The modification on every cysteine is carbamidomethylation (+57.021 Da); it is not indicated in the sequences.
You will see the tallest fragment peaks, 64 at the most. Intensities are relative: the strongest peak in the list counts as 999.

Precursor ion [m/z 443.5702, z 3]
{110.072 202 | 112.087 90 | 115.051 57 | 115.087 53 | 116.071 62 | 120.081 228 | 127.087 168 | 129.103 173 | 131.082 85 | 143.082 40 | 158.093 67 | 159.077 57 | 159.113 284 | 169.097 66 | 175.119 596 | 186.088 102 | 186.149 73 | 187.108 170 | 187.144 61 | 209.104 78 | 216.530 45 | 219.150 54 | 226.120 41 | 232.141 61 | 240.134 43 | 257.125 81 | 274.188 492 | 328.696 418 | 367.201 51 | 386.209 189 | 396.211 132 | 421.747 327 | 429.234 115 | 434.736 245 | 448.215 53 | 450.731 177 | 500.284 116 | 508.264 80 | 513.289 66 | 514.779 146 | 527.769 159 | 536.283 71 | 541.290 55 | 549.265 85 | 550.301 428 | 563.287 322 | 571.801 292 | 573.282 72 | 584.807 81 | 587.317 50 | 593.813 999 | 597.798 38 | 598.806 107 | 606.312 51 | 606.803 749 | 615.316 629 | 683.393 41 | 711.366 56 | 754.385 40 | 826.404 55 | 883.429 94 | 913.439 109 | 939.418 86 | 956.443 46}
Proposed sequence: VSAK(+43.01)EDRPEVR
Reliability: very likely
Modified residues: carbamylation on K4
Calculated mass: 1327.6844 Da
Precursor mass error: +3.3 ppm
Intensity explained: 51%
Backbone bonds with an ion: 9 of 10
Protein match: Putative Outer membrane efflux protein (NITINOP_0490, A0A0S4KQM6)
Neutral mass: 1327.689 Da
Stretches of unproven order: P8-E9
Ions assigned: 175.119 y1, 274.188 y2, 500.284 y4, 328.696 y5^2, 386.209 y6^2, 450.731 y7^2, 536.283 y8^2, 571.801 y9^2, 615.316 y10^2, 187.108 b2, 158.093 y1-17, 754.385 y6-17, 883.429 y7-17, 527.769 y8-17^2, 563.287 y9-17^2, 606.312 y10-18^2, 606.803 y10-17^2, 169.097 b2-18, 240.134 b3-18, 159.113 a2, 131.082 internal-SA-28, 159.077 internal-SA, 112.087 immonium R-17

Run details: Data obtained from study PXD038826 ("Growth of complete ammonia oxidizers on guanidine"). The sample is from Candidatus Nitrospira inopinata. Proteins were digested with trypsin. Fragmentation by HCD; spectra measured on Q Exactive HF.